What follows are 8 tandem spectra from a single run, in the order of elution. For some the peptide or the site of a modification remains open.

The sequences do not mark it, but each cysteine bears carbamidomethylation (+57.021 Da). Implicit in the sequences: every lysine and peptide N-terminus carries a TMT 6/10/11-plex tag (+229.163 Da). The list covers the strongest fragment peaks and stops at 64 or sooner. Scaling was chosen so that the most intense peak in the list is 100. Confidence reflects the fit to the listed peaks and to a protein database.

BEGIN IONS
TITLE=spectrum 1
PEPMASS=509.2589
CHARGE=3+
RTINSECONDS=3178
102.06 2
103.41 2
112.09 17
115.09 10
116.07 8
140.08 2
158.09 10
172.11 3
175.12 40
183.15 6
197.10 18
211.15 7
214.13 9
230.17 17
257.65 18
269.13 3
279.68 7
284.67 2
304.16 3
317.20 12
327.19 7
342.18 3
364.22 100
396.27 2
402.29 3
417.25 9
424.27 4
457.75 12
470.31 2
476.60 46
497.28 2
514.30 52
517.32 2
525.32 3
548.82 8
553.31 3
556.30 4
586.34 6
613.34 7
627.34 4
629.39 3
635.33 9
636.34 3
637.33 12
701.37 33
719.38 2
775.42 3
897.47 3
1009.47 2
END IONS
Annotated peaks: 175.12 (y1 +R); 304.16 (y2 +E); 417.25 (y3 +L); 514.30 (y4 +P); 257.65 (y4++); 364.22 (y6++ +GR); 317.20 (b1 +S); 517.32 (b3 +IS); 158.09 (y1-NH3); 497.28 (y4-NH3); 327.19 (y5-NH3++); 556.30 (y10-H3PO4++); 586.34 (b4-H3PO4); 701.37 (b5-H3PO4); 457.75 (b7-H3PO4++); 627.34 (b10-H3PO4++); 402.29 (a2); 476.60 (prec-H3PO4+++); 183.15 (int(PL-CO)); 211.15 (int(PL)); 214.13 (int(GR)); 424.27 (int(GRPL)); 102.06 (immonium E); 112.09 (immonium R-NH3); 230.17 (intact tag)
Likeliest peptide: SISS[+79.9663]DGRPLER (strong)
Error: +3.2 ppm; Organism: Mus musculus

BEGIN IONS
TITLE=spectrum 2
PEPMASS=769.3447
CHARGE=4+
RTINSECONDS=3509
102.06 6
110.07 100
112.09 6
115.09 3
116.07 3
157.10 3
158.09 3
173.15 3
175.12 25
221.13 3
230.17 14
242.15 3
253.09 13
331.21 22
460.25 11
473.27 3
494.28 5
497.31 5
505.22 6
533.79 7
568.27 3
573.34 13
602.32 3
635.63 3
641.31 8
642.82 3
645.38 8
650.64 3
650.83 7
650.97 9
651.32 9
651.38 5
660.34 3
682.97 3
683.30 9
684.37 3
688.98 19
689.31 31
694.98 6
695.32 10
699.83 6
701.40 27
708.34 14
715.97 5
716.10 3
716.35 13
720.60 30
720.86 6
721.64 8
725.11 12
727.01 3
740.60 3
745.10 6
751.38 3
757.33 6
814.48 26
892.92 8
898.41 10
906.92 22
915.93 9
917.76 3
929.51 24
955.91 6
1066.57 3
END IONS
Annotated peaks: 175.12 (y1 +R); 331.21 (y3 +GV); 460.25 (y4 +E); 573.34 (y5 +I); 701.40 (y6 +Q); 814.48 (y7 +I); 929.51 (y8 +D); 1066.57 (y9 +H); 533.79 (y9++); 494.28 (b7++); 757.33 (b11++); 505.22 (b11+++); 158.09 (y1-NH3); 684.37 (y6-NH3); 650.83 (b10-H3PO4++); 708.34 (b11-H3PO4++); 955.91 (b16-H3PO4++); 157.10 (int(GV)); 242.15 (int(IQ)); 253.09 (int(HD)); 102.06 (immonium E); 110.07 (immonium H); 112.09 (immonium R-NH3); 230.17 (intact tag); 651.32 (b10-H3PO4++ 13C)
Likeliest peptide: RTGESARS[+79.9663]EDDAAS[+79.9663]GEHDIQIEGVR (moderate) / RTGES[+79.9663]ARSEDDAAS[+79.9663]GEHDIQIEGVR (very weak) / RT[+79.9663]GESARSEDDAAS[+79.9663]GEHDIQIEGVR (very weak)
Same sequence; the site is what is uncertain.
Organism: Mus musculus

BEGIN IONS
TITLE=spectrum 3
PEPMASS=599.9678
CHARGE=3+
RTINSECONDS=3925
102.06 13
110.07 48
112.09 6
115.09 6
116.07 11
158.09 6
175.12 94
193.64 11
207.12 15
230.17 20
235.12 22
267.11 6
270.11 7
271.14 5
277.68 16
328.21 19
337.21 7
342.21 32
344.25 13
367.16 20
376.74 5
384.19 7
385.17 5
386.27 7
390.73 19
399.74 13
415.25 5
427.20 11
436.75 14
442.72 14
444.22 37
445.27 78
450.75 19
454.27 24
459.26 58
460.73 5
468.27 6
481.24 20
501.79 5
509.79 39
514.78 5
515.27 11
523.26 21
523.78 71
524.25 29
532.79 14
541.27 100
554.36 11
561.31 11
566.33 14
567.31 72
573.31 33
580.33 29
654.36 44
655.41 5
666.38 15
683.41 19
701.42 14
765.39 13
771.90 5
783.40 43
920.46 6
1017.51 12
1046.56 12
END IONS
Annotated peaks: 175.12 (y1 +R); 444.22 (y4 +PGD); 541.27 (y5 +P); 271.14 (y5++); 654.36 (y6 +L); 783.40 (y7 +E); 920.46 (y8 +H); 460.73 (y8++); 1017.51 (y9 +P); 386.27 (b1 +R); 193.64 (b1++); 158.09 (y1-NH3); 427.20 (y4-NH3); 523.26 (y5-H2O); 524.25 (y5-NH3); 765.39 (y7-H2O); 554.36 (b3-H3PO4); 277.68 (b3-H3PO4++); 683.41 (b4-H3PO4); 342.21 (b4-H3PO4++); 390.73 (b5-H3PO4++); 459.26 (b6-H3PO4++); 1046.56 (b7-H3PO4); 523.78 (b7-H3PO4++); 580.33 (b8-H3PO4++); 567.31 (prec-H3PO4+++); 207.12 (int(PH-CO)); 235.12 (int(PH)); 267.11 (int(HE)); 270.11 (int(PGD)); 367.16 (int(PPGD)); 102.06 (immonium E); 110.07 (immonium H); 112.09 (immonium R-NH3); 230.17 (intact tag)
Likeliest peptide: RVS[+79.9663]EPHELPPGDR (very strong)
Error: +2.3 ppm; Organism: Mus musculus

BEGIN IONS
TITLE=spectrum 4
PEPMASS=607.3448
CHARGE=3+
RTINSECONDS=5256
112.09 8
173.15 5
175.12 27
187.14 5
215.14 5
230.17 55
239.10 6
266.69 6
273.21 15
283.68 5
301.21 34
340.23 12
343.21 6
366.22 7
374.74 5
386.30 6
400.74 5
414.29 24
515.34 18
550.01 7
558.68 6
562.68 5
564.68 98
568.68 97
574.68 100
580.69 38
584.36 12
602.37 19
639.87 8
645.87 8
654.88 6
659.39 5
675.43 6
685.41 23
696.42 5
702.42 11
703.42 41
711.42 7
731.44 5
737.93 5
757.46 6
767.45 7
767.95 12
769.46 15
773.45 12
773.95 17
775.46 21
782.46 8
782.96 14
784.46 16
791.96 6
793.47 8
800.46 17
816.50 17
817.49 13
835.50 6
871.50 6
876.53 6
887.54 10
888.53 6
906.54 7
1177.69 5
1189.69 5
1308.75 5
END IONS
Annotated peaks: 175.12 (y1 +R); 266.69 (y2++ +K); 340.23 (y3++ +F); 301.21 (b1 +A); 414.29 (b2 +I); 515.34 (b3 +T); 602.37 (b4 +S); 703.42 (b5 +T); 816.50 (b6 +L); 887.54 (b7 +A); 374.74 (y4-H3PO4++); 835.50 (y5-H3PO4); 906.54 (y6-H3PO4); 1308.75 (y10-H3PO4); 654.88 (y10-H3PO4++); 711.42 (y11-H3PO4++); 584.36 (b4-H2O); 685.41 (b5-H2O); 273.21 (a1); 386.30 (a2); 675.43 (a5); 574.68 (prec-H3PO4+++); 112.09 (immonium R-NH3); 230.17 (intact tag)
Likeliest peptide: AITSTLASS[+79.9663]FKR (strong) / AITSTLAS[+79.9663]SFKR (very weak)
Same sequence; the site is what is uncertain.
Error: +6.3 ppm; Organism: Mus musculus

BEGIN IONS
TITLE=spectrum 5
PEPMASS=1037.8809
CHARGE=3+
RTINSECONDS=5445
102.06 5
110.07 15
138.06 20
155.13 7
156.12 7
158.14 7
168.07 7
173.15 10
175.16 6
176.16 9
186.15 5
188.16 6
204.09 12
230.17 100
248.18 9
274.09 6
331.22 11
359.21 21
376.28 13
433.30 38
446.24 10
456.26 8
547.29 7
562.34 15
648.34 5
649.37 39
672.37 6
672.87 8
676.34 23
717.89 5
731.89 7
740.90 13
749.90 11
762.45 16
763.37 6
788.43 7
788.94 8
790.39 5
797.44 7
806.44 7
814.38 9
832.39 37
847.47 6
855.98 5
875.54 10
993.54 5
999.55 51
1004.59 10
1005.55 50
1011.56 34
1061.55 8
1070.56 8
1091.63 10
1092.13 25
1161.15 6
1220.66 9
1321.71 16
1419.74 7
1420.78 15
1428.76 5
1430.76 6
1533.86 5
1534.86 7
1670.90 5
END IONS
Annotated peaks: 376.28 (y1 +K); 433.30 (y2 +G); 562.34 (y3 +E); 649.37 (y4 +S); 762.45 (y5 +I); 875.54 (y6 +L); 1004.59 (y7 +E); 1220.66 (y9 +SE); 1321.71 (y10 +T); 1420.78 (y11 +V); 1533.86 (y12 +L); 1091.63 (y16++); 359.21 (b1 +E); 446.24 (b2 +S); 547.29 (b3 +T); 676.34 (b4 +E); 763.37 (b5 +S); 832.39 (b6-H3PO4); 672.37 (b9-H3PO4++); 740.90 (b10-H3PO4++); 797.44 (b11-H3PO4++); 331.22 (a1); 648.34 (a4); 102.06 (immonium E); 110.07 (immonium H); 230.17 (intact tag); 672.87 (b9-H3PO4++ 13C); 1092.13 (y16++ 13C); 1534.86 (y12 13C)
Likeliest peptide: ESTESS[+79.9663]PGKHLVTSEELISEGK (strong)
Error: +6.9 ppm; Organism: Mus musculus

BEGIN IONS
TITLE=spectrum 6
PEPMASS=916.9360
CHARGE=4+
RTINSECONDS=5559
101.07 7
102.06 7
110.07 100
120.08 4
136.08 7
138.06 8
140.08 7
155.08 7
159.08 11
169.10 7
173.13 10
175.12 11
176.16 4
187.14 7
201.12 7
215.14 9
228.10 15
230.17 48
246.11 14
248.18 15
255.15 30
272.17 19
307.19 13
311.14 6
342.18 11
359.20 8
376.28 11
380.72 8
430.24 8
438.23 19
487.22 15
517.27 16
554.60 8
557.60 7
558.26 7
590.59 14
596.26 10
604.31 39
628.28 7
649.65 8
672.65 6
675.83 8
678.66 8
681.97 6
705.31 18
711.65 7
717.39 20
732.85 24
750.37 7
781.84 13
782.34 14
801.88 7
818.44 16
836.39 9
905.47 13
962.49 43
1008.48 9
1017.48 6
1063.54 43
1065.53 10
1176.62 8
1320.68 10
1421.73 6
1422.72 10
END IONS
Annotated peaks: 175.12 (y1 +R); 272.17 (y2 +P); 359.20 (y3 +S); 430.24 (y4 +A); 517.27 (y5 +S); 604.31 (y6 +S); 717.39 (y7 +L); 818.44 (y8 +T); 905.47 (y9 +S); 962.49 (y10 +G); 1063.54 (y11 +T); 1176.62 (y12 +L); 1320.68 (y14 +GS); 1421.73 (y15 +T); 487.22 (b6++); 781.84 (b12++); 596.26 (b14+++ +HS); 681.97 (b17+++ +LSG); 255.15 (y2-NH3); 342.18 (y3-NH3); 307.19 (b4-H3PO4++); 380.72 (b5-H3PO4++); 438.23 (b6-H3PO4++); 675.83 (b11-H3PO4++); 732.85 (b12-H3PO4++); 159.08 (int(TG)); 173.13 (int(SL-CO)); 187.14 (int(LT-CO)); 201.12 (int(SL)); 215.14 (int(LT)); 228.10 (int(TGS-H2O)); 246.11 (int(TGS)); 102.06 (immonium E); 110.07 (immonium H); 120.08 (immonium F); 230.17 (intact tag); 782.34 (b12++ 13C); 1422.72 (y15 13C)
Likeliest peptide: ARSS[+79.9663]FDSSTAENHSLSGSLTGSLTGSTLSSASPR (weak) / ARS[+79.9663]SFDSSTAENHSLSGSLTGSLTGSTLSSASPR (weak)
Same sequence; the site is what is uncertain.
Organism: Mus musculus

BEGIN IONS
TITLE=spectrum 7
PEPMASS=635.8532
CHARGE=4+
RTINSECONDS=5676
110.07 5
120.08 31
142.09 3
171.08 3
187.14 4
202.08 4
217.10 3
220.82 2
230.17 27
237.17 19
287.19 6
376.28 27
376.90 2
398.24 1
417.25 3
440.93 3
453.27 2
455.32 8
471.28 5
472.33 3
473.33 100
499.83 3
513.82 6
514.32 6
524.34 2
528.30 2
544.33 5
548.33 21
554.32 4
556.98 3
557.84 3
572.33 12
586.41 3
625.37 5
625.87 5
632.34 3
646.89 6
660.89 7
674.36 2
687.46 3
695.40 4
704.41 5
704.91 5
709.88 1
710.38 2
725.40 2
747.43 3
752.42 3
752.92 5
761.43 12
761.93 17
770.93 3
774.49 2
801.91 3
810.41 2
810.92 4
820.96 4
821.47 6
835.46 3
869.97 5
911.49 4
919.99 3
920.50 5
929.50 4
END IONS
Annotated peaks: 376.28 (y1 +K); 473.33 (y2 +P); 237.17 (y2++); 586.41 (y3 +L); 687.46 (y4 +T); 774.49 (y5 +S); 287.19 (b1 +G); 471.28 (b3 +PS); 572.33 (b4 +T); 513.82 (b6++ +PK); 674.36 (b9++ +S[+79.9663]PG); 709.88 (b10++ +A); 810.41 (b12++ +SN); 455.32 (y2-H2O); 453.27 (b3-H2O); 554.32 (b4-H2O); 548.33 (b7-H3PO4++); 625.37 (b9-H3PO4++); 660.89 (b10-H3PO4++); 704.41 (b11-H3PO4++); 761.43 (b12-H3PO4++); 544.33 (a4); 202.08 (int(SN)); 120.08 (immonium F); 230.17 (intact tag); 514.32 (b6++ 13C); 625.87 (b9-H3PO4++ 13C); 704.91 (b11-H3PO4++ 13C); 710.38 (b10++ 13C); 761.93 (b12-H3PO4++ 13C); 810.92 (b12++ 13C)
Likeliest peptide: GPSTPKS[+79.9663]PGASNFSTLPK (very strong)
Error: +7.1 ppm; Organism: Mus musculus

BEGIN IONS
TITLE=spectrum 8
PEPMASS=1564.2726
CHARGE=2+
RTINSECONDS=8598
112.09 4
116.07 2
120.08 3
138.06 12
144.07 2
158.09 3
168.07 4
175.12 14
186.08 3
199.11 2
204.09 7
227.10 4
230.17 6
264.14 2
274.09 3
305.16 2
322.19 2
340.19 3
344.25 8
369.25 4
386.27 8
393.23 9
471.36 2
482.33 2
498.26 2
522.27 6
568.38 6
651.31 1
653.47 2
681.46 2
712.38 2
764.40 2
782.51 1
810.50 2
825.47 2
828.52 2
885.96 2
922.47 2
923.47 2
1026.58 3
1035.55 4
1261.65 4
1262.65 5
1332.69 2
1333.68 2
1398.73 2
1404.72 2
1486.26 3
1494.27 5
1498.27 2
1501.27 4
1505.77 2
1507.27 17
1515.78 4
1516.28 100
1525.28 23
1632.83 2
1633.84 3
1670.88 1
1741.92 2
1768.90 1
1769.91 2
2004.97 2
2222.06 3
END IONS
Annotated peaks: 175.12 (y1 +R); 322.19 (y2 +F); 393.23 (y3 +A); 522.27 (y4 +E); 651.31 (y5 +E); 764.40 (y6 +L); 922.47 (y8 +SA); 1035.55 (y9 +L); 1261.65 (y11 +PE); 1332.69 (y12 +A); 1632.83 (y16); 386.27 (b1 +R); 158.09 (y1-NH3); 305.16 (y2-NH3); 482.33 (b2-NH3); 568.38 (b3-H3PO4); 681.46 (b4-H3PO4); 810.50 (b5-H3PO4); 1026.58 (b7-H3PO4); 1768.90 (b16-H3PO4); 471.36 (a2); 340.19 (int(PEL)); 498.26 (int(PELSA)); 112.09 (immonium R-NH3); 120.08 (immonium F); 230.17 (intact tag); 1262.65 (y11 13C); 1333.68 (y12 13C); 1633.84 (y16 13C); 1769.91 (b16-H3PO4 13C)
Likeliest peptide: RLS[+79.9663]LESEGANEGATAAPELSALEEAFR (moderate) / RLSLES[+79.9663]EGANEGATAAPELSALEEAFR (very weak)
Same sequence; the site is what is uncertain.
Organism: Mus musculus

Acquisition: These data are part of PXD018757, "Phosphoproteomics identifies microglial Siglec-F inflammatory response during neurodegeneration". The sample derives from Mus musculus. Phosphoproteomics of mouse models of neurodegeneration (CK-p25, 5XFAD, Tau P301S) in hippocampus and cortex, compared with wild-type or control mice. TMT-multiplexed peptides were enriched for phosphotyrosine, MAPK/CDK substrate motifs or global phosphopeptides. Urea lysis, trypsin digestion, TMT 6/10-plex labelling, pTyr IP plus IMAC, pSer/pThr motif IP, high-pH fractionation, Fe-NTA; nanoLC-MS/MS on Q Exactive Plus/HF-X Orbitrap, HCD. Experimental condition: method: TMT labelled, phosphopeptide enrichment, LC-MS/MS. Protease used: trypsin. Fragment ions were generated by HCD.